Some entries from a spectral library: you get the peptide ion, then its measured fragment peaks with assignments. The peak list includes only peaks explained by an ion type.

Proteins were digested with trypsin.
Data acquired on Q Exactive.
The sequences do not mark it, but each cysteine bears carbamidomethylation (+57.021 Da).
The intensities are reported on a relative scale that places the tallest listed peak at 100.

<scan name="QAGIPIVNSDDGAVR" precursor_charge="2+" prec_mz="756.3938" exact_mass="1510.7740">
<Mz>172.109 175.120 182.093 183.150 200.104 211.145 239.115 240.098 257.125 342.215 352.199 353.180 370.210 402.248 517.275 571.796 719.335 747.392 833.379 932.448 1045.526 1125.556 1142.585 1312.692</Mz>
<I>3 3 2 8 18 5 5 2 27 13 11 2 11 10 5 14 3 8 9 14 3 2 100 5</I>
<assignment>"a2" "y1" "b2-18" "internal IP-28" "b2" "internal IP" "b3-18" "b3-17" "b3" "a4" "b4-18" "b4-17" "b4" "y4" "y5" "y11^2" "y7" "p-18^2" "y8" "y9" "y10" "y11-17" "y11" "y13"</assignment>
</scan>
Conf.: 0.99

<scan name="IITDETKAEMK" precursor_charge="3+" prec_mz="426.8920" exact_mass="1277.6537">
<Mz>102.056 104.054 129.103 130.087 147.113 187.145 189.088 199.181 215.140 217.083 227.176 278.154 409.710 476.228 478.235 517.747 526.753 583.295 606.331 707.379 836.422 951.449 1052.498</Mz>
<I>15 12 56 25 48 18 19 100 14 37 16 44 20 24 23 13 90 20 14 25 27 30 19</I>
<assignment>"immonium E" "immonium M" "y1-18" "y1-17" "y1" "internal IT-28" "internal TD-28" "a2" "internal IT" "internal TD" "b2" "y2" "y7-18^2" "y8^2" "y4" "y9-18^2" "y9^2" "y10^2" "y5" "y6" "y7" "y8" "y9"</assignment>
</scan>
Conf.: 0.98

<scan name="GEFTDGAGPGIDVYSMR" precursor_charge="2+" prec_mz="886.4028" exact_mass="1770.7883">
<Mz>159.077 175.120 187.072 221.128 229.118 231.113 244.094 249.124 274.103 334.141 346.142 364.153 393.193 417.177 435.189 519.264 532.209 556.259 589.231 655.323 660.269 678.282 717.288 770.355 877.401 877.908 940.466 1037.513 1077.508 1094.533 1165.573 1222.597 1337.620</Mz>
<I>6 10 13 3 9 3 6 9 5 13 7 6 13 5 6 7 6 13 6 23 8 3 6 26 4 6 9 57 3 100 17 35 22</I>
<assignment>"a2" "y1" "b2" "internal FT-28" "internal ID" "internal FT-18" "internal DGA" "internal FT" "internal TDG" "b3" "internal FTD-18" "internal FTD" "y3" "b4-18" "b4" "y9^2" "b5-18" "y4" "b6-18" "y5" "b7-18" "b7" "b8-18" "y6" "p-18^2" "p-18^2 iso1" "y8" "y9" "y10-17" "y10" "y11" "y12" "y13"</assignment>
</scan>
Conf.: 0.99

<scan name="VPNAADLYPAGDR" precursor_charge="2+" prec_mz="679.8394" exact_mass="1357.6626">
<Mz>136.076 169.134 175.120 197.130 212.104 283.141 311.173 354.179 354.216 382.210 469.204 515.260 621.303 630.307 791.409 906.435 977.471 1048.515 1162.556</Mz>
<I>55 30 40 25 57 46 17 25 10 21 27 100 12 95 60 80 82 57 75</I>
<assignment>"immonium Y" "a2" "y1" "b2" "internal PN" "internal PNA" "b3" "internal PNAA" "a4" "b4" "internal PNAAD" "y5" "y12-18^2" "y12^2" "y7" "y8" "y9" "y10" "y11"</assignment>
</scan>
Conf.: 0.99